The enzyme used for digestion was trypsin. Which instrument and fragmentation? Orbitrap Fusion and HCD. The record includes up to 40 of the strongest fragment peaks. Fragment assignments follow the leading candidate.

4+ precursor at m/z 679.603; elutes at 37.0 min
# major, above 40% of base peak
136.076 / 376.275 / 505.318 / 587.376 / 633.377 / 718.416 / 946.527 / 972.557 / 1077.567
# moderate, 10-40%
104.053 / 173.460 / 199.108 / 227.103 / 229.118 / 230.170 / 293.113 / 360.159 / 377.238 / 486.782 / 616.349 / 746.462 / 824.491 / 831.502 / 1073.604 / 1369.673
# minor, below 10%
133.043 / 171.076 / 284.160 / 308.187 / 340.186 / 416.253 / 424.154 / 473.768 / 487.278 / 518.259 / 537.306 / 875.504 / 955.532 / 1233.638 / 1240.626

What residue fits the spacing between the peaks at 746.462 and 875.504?
The difference is 129.042, which corresponds to glutamate (E), residue mass 129.043.

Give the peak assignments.
104.053 = imm M; 133.043 = imm C(cam); 136.076 = imm Y; 199.108 = int TP; 227.103 = int PE; 229.118 = int LD; 230.170 = whole tag; 293.113 = int YE; 308.187 = y3-18^2+; 340.186 = int PEL; 360.159 = int MLD; 376.275 = y1; 377.238 = b1; 424.154 = int MYE; 486.782 = y6^2+; 505.318 = y2; 537.306 = y7^2+; 587.376 = b3; 616.349 = y3-17; 633.377 = y3; 718.416 = b4; 746.462 = y4; 831.502 = b5; 875.504 = y5; 946.527 = b6; 955.532 = y6-17; 972.557 = y6; 1073.604 = y7; 1077.567 = b7; 1233.638 = y8; 1240.626 = b8; 1369.673 = b9

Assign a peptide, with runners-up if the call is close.
* [TMT6plex]-FPLMLDMYELC[Carbamidomethyl]TPELQEK[TMT6plex] (0.99)

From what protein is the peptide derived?
Ubiquitin carboxyl-terminal hydrolase 14 (USP14, P54578), residues 349 to 366.